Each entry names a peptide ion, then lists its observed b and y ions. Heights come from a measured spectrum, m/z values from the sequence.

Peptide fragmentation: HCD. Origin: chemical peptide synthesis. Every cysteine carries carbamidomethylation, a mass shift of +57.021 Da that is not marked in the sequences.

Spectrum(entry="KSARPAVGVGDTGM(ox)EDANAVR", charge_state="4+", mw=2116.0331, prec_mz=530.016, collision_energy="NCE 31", mz=[175.1190, 265.6559, 274.1874, 345.2245, 355.7190, 384.2298, 433.7640, 443.2725, 448.5627, 459.2674, 461.2084, 462.2747, 519.7881, 530.3045, 570.3120, 598.8228, 645.3315, 672.3405, 710.4308, 736.8618, 767.4523, 774.3741, 794.3752, 866.5207, 921.4095, 923.5421, 1038.5691], I=[23, 3, 12, 18, 3, 7, 17, 4, 2, 43, 10, 15, 36, 84, 15, 100, 68, 24, 8, 4, 7, 74, 4, 5, 4, 3, 3], ion=["y1", "y5²⁺", "y2", "y3", "b7²⁺", "b8²⁺", "b9²⁺", "b4", "b14³⁺", "y4", "y8²⁺", "b10²⁺", "b11²⁺", "y5", "b12²⁺", "b13²⁺", "y6", "b14²⁺", "b7", "b15²⁺", "b8", "y7", "b16²⁺", "b9", "y8", "b10", "b11"])

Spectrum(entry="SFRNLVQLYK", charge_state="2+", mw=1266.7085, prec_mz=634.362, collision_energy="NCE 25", mz=[147.1128, 310.1761, 391.2088, 423.2350, 479.7771, 551.3188, 561.3087, 618.3358, 717.4042, 845.4628, 877.5142, 958.5469, 1121.6102], I=[41, 64, 3, 28, 52, 21, 10, 5, 37, 62, 6, 100, 62], ion=["y1", "y2", "b3", "b7²⁺", "b8²⁺", "y4", "b9²⁺", "b5", "b6", "b7", "y7", "b8", "b9"])

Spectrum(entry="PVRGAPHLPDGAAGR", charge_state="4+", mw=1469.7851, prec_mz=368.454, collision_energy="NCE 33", mz=[152.0924, 175.1190, 187.6110, 197.1284, 205.6292, 232.1404, 239.1381, 241.1477, 276.8328, 289.6741, 303.1775, 309.1837, 322.1616, 347.5261, 353.2296, 358.2036, 366.5332, 374.2146, 410.2510, 414.7456, 431.2361, 463.2720, 481.2881, 520.7855, 531.2780, 546.2631, 549.2961, 578.3409, 643.3158, 715.3998, 756.3999, 828.4839], I=[5, 29, 1, 1, 1, 48, 3, 12, 1, 30, 96, 1, 12, 3, 3, 100, 1, 13, 1, 22, 48, 2, 39, 6, 1, 33, 7, 19, 18, 35, 1, 16], ion=["y3²⁺", "y1", "y4²⁺", "b2", "b4²⁺", "y2", "b7³⁺", "b5²⁺", "b8³⁺", "b6²⁺", "y3", "b9³⁺", "y7²⁺", "b10³⁺", "b3", "b7²⁺", "b11³⁺", "y4", "b4", "b8²⁺", "y5", "b9²⁺", "b5", "b10²⁺", "y11²⁺", "y6", "b11²⁺", "b6", "y7", "b7", "y8", "b8"])

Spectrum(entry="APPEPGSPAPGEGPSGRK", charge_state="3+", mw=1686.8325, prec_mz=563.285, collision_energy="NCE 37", mz=[147.1128, 169.0972, 266.1499, 272.6637, 301.1745, 360.2354, 395.1925, 442.7329, 447.2674, 478.2514, 526.7778, 544.3202, 570.2938, 601.3416, 636.2988, 647.3309, 711.8522, 730.3842, 733.3515, 760.3786, 787.4057, 804.3887, 884.4584, 955.4955, 1052.5483, 1139.5803, 1196.6018, 1293.6545], I=[20, 59, 11, 7, 13, 5, 12, 100, 7, 6, 22, 24, 7, 52, 27, 90, 8, 19, 24, 10, 41, 11, 97, 8, 35, 8, 9, 15], ion=["y1", "b2", "b3", "y5²⁺", "y6²⁺", "y3", "b4", "y9²⁺", "y4", "y10²⁺", "y11²⁺", "y5", "y12²⁺", "y6", "b7", "y14²⁺", "y15²⁺", "y7", "b8", "y16²⁺", "y8", "b9", "y9", "y10", "y11", "y12", "y13", "y14"])

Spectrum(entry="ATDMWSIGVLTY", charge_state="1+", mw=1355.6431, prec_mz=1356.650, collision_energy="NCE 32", mz=[173.0921, 182.0812, 283.1288, 288.1190, 396.2129, 419.1595, 605.2388, 692.2708, 805.3549, 862.3763, 961.4448], I=[6, 6, 16, 100, 7, 39, 49, 45, 18, 28, 16], ion=["b2", "y1", "y2", "b3", "y3", "b4", "b5", "b6", "b7", "b8", "b9"])

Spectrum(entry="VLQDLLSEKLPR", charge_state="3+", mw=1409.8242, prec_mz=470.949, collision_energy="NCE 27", mz=[175.1190, 213.1598, 257.1790, 272.1717, 321.7003, 341.2183, 365.2163, 385.2558, 421.7584, 456.2453, 478.3004, 513.3508, 535.8138, 569.3293, 599.8431, 642.3933, 656.3852, 729.4254, 842.5094, 955.5935, 1070.6205], I=[1, 17, 1, 9, 1, 1, 6, 6, 5, 1, 12, 5, 28, 1, 100, 4, 47, 16, 7, 3, 3], ion=["y1", "b2", "y4²⁺", "y2", "y5²⁺", "b3", "y6²⁺", "y3", "y7²⁺", "b4", "y8²⁺", "y4", "y9²⁺", "b5", "y10²⁺", "y5", "y11²⁺", "y6", "y7", "y8", "y9"])

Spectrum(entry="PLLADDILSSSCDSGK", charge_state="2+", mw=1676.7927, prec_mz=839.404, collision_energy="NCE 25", mz=[147.1128, 204.1343, 211.1441, 291.1663, 324.2282, 395.2653, 510.2922, 566.2239, 625.3192, 653.2559, 734.3352, 738.4033, 740.2880, 827.3199, 851.4873, 940.4041, 1053.4882, 1168.5150, 1283.5420, 1354.5791, 1467.6632], I=[7, 10, 100, 20, 69, 37, 36, 14, 44, 25, 12, 38, 46, 100, 30, 85, 28, 34, 50, 57, 46], ion=["y1", "y2", "b2", "y3", "b3", "b4", "b5", "y5", "b6", "y6", "y14²⁺", "b7", "y7", "y8", "b8", "y9", "y10", "y11", "y12", "y13", "y14"])

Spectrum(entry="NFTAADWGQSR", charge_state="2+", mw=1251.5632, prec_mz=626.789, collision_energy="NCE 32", mz=[175.1190, 262.1186, 262.1510, 363.1663, 447.2310, 633.3104, 748.3373, 819.3744, 890.4115, 991.4592], I=[34, 53, 5, 14, 25, 79, 38, 60, 71, 100], ion=["y1", "b2", "y2", "b3", "y4", "y5", "y6", "y7", "y8", "y9"])

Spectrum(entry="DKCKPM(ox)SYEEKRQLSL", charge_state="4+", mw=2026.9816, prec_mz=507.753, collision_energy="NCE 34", mz=[132.1019, 219.1339, 244.1292, 266.6310, 372.7400, 404.1598, 437.2613, 499.5853, 513.7228, 523.5781, 532.2548, 542.2836, 566.2642, 578.2441, 595.6272, 603.9589, 616.3777, 626.8303, 632.9696, 638.3255, 642.7654, 700.3480, 744.4727, 748.8743, 776.3430, 873.5153], I=[100, 73, 24, 3, 23, 18, 20, 10, 7, 8, 14, 7, 21, 17, 73, 27, 15, 11, 44, 9, 7, 4, 6, 40, 6, 3], ion=["y1", "y2", "b2", "b4²⁺", "y6²⁺", "b3", "y7²⁺", "y12³⁺", "b8²⁺", "b12³⁺", "b4", "y13³⁺", "b13³⁺", "b9²⁺", "y14³⁺", "b14³⁺", "y5", "y10²⁺", "b15³⁺", "y15³⁺", "b10²⁺", "y11²⁺", "y6", "y12²⁺", "b6", "y7"])

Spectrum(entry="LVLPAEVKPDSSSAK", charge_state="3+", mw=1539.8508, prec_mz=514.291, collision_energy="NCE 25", mz=[147.1128, 213.1598, 218.1499, 305.1819, 326.2438, 346.1665, 392.2140, 410.2140, 423.2966, 459.7482, 479.2460, 524.2695, 559.7880, 594.2729, 608.3144, 623.3763, 664.8564, 691.3257, 714.3907, 819.4207, 918.4891, 1047.5317, 1118.5688, 1215.6216], I=[1, 34, 1, 1, 5, 1, 1, 1, 1, 1, 2, 2, 5, 1, 99, 1, 100, 9, 10, 3, 2, 1, 1, 1], ion=["y1", "b2", "y2", "y3", "b3", "y7²⁺", "y4", "y8²⁺", "b4", "y9²⁺", "y5", "y10²⁺", "y11²⁺", "y6", "y12²⁺", "b6", "y13²⁺", "y7", "y14²⁺", "y8", "y9", "y10", "y11", "y12"])

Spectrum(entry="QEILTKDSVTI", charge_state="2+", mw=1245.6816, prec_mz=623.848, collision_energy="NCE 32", mz=[132.1019, 233.1496, 258.1085, 371.1925, 558.3008, 662.3719, 763.4196, 876.5037, 989.5878], I=[33, 100, 62, 28, 12, 15, 35, 30, 22], ion=["y1", "y2", "b2", "b3", "b10²⁺", "y6", "y7", "y8", "y9"])

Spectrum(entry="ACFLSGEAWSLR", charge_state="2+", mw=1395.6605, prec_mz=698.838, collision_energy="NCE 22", mz=[175.1190, 232.0750, 288.2030, 375.2350, 379.1435, 492.2275, 561.3143, 579.2595, 583.3036, 632.3515, 663.3190, 761.3940, 765.3236, 818.4155, 836.3607, 905.4476, 1018.5316, 1022.4400, 1165.6000], I=[8, 63, 10, 26, 69, 25, 16, 18, 13, 21, 9, 10, 6, 56, 7, 100, 44, 9, 51], ion=["y1", "b2", "y2", "y3", "b3", "b4", "y4", "b5", "y10²⁺", "y5", "y11²⁺", "y6", "b7", "y7", "b8", "y8", "y9", "b9", "y10"])

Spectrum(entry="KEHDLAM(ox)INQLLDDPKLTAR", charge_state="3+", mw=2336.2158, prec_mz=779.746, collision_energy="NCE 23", mz=[175.1190, 343.2214, 400.7349, 510.2307, 598.7900, 623.3148, 655.3321, 685.4355, 694.3519, 711.8741, 769.3876, 826.9011, 914.5035, 915.4894, 972.0170, 1028.5735], I=[21, 100, 22, 27, 36, 17, 46, 33, 63, 20, 17, 32, 26, 43, 16, 28], ion=["y1", "y6²⁺", "y7²⁺", "b4", "b10²⁺", "b5", "b11²⁺", "y6", "b6", "b12²⁺", "b13²⁺", "b14²⁺", "y16²⁺", "y8", "y17²⁺", "y9"])